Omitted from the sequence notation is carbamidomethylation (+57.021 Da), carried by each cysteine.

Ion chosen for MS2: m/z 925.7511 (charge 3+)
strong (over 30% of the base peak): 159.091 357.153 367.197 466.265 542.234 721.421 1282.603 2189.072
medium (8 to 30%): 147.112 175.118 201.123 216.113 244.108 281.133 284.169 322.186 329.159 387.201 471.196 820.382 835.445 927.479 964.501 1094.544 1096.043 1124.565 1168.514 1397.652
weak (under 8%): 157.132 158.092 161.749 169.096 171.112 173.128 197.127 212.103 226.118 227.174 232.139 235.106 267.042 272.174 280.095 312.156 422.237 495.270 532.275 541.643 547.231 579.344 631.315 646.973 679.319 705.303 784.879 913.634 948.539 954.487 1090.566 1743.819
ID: (+42.01)-AGWNAYIDNLM(+15.99)ADGTCQDAAIVGYK [very strong]
Elemental formula: C120H179N31O41S2
Precursor error: -0.1 ppm
Matched intensity: 57%
From protein: Profilin-1 (PFN1, P07737)
Location: 2-26
Organism: Homo sapiens
Measured neutral mass: 2774.231 Da
Order not shown by the fragments: A1-W3, I7-A12, G14-C16, Q17-D18, G23-Y24
Peak annotations:
y1 147.112
immonium W 159.091
int(GW-CO) 216.113
int(AY) 235.106
int(GW) 244.108
a3 329.159
b3 357.153
y3 367.197
y4 466.265
b4 471.196
b5 542.234
y5 579.344
b6 705.303
y7 721.421
y9 964.501
y12 1282.603
y13 1397.652

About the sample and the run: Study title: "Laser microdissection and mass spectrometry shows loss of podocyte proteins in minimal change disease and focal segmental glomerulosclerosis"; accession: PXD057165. Origin (species): Homo sapiens. Observational proteomic study comparing podocyte proteins in laser-microdissected glomeruli from kidney biopsies of adults with minimal change disease and primary focal segmental glomerulosclerosis against membranous nephropathy (proteinuric control) and time-zero kidney transplant biopsies (nonproteinuric control). Each case was processed and analysed separately by label-free LC-MS/MS. Sample conditions: material: kidney glomeruli (laser-microdissected, FFPE biopsy); clinical group: membranous nephropathy. Protein cleavage by trypsin. Instrument | Q Exactive.